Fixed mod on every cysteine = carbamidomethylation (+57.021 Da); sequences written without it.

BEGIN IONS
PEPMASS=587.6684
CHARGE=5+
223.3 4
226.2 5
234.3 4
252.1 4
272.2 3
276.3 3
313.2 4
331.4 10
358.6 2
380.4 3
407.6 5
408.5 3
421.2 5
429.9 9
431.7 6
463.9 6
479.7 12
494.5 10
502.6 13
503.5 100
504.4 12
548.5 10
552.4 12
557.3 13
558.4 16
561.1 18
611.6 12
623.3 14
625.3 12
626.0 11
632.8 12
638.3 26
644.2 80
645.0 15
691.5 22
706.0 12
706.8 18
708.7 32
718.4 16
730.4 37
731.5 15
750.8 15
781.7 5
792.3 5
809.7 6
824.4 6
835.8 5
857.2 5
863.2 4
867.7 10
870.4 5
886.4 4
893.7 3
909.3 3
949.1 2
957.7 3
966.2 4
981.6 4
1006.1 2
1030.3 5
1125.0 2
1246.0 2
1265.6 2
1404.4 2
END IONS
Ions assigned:
- 234.3: y2
- 331.4: y3
- 558.4: y5
- 730.4: y7
- 429.9: y8++
- 503.5: y9++
- 561.1: y10++
- 625.3: y11++
- 706.8: y12++
- 867.7: y15++
- 949.1: y16++
- 548.5: b5
- 718.4: b12++
- 644.2: b16+++
- 313.2: y3-H2O
- 750.8: y13++ or y19+++
- 731.5: y7 iso1
Candidate: N(deam)GNM(ox)NHKPQYPHSYEDFKGDVQPSK, 75%; else NGNM(ox)N(deam)HKPQYPHSYEDFKGDVQPSK, 10%; else NGN(deam)M(ox)NHKPQYPHSYEDFKGDVQPSK, 10%
The doubt is over which residue is modified.

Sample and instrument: Sample: Arabidopsis thaliana. The protein sample was treated with trypsin for digestion. Spectra from LTQ Orbitrap Velos. Fragments were measured at unit resolution, so match them within 0.5 m/z.